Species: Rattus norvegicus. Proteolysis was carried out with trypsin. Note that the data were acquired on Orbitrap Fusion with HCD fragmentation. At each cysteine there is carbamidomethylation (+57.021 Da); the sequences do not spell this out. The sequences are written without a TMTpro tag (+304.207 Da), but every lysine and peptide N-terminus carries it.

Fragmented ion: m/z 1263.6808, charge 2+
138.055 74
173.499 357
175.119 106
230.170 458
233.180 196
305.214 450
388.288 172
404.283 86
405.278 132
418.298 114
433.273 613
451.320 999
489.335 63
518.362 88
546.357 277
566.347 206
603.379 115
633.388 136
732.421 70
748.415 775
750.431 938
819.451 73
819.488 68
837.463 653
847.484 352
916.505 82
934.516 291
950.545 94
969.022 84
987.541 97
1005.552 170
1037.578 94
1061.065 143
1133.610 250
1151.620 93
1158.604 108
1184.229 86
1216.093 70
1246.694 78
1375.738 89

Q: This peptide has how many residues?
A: Length: 18 residues.

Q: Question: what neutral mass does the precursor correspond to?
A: 2525.347 Da [(m/z − 1.00728) × 2].

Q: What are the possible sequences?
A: QLSDVSAQLENSISPSDK
Confidence: high, 99%
Competing matches: none found

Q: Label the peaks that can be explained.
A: {"cleaved tag": 305.214, "a1": 405.278, "b1": 433.273, "y1": 451.320, "a2": 518.362, "b2": 546.357, "y2": 566.347, "b3": 633.388, "y4-H2O": 732.421, "b4": 748.415, "y4": 750.431, "y5-H2O": 819.451, "a5": 819.488, "y5": 837.463, "b5": 847.484, "b6-H2O": 916.505, "b6": 934.516, "y6": 950.545, "b7-H2O": 987.541, "b7": 1005.552, "y7": 1037.578, "b8": 1133.610, "y8": 1151.620, "b9": 1246.694, "b10": 1375.738}

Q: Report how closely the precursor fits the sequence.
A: A theoretical m/z of 1263.6808 puts the error at 0.0 ppm.

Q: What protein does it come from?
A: Golgin subfamily A member 4 (Golga4, Q5U4E6), residues 1416 to 1433.